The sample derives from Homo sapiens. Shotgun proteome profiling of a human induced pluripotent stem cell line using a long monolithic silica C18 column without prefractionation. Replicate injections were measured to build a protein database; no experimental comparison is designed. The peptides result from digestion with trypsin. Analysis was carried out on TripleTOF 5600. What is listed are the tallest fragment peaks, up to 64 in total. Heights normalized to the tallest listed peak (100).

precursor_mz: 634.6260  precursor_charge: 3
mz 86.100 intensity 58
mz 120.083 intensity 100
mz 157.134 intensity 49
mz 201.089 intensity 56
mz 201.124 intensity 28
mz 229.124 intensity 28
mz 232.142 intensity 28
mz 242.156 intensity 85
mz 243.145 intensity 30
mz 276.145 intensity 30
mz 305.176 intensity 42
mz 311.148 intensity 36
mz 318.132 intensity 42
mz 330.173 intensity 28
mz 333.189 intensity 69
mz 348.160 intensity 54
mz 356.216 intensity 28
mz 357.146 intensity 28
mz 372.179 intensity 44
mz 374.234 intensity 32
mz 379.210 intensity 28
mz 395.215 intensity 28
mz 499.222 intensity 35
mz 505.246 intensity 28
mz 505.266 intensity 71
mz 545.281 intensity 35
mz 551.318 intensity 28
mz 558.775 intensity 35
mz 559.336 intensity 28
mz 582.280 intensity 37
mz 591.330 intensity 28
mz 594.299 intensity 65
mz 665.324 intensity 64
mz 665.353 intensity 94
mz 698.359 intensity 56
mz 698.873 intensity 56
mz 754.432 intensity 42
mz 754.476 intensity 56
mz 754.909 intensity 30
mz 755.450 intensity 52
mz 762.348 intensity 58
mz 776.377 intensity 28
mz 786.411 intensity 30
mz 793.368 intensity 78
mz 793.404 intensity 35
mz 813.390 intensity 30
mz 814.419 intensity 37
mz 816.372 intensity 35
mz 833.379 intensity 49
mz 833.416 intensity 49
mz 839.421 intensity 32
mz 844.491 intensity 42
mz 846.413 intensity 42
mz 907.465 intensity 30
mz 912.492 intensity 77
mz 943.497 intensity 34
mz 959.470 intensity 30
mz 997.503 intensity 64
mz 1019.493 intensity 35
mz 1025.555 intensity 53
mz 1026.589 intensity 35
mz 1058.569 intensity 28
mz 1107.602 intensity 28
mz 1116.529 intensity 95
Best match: AEFYFQPWAQEAVC(cam)R
Confidence in the match: confident
Alternatives: nothing close
Precursor mass error: -0.3 ppm
Bond coverage: 7 of 14
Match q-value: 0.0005
From protein: SWI/SNF-related matrix-associated actin-dependent regulator of chromatin subfamily D member 1 (SMARCD1, Q96GM5)
Position in protein: 479-493
Residues the ladder does not order: A1-E2, Y4-Q6, Q10-E11, A12-R15
Ion assignments:
  120.083 imm F
  1116.529 y9
  762.348 y6
  201.089 b2
  348.160 b3
  833.379 y7
  1019.493 y8
  558.775 y9++
  816.372 y7-NH3
  505.246 y4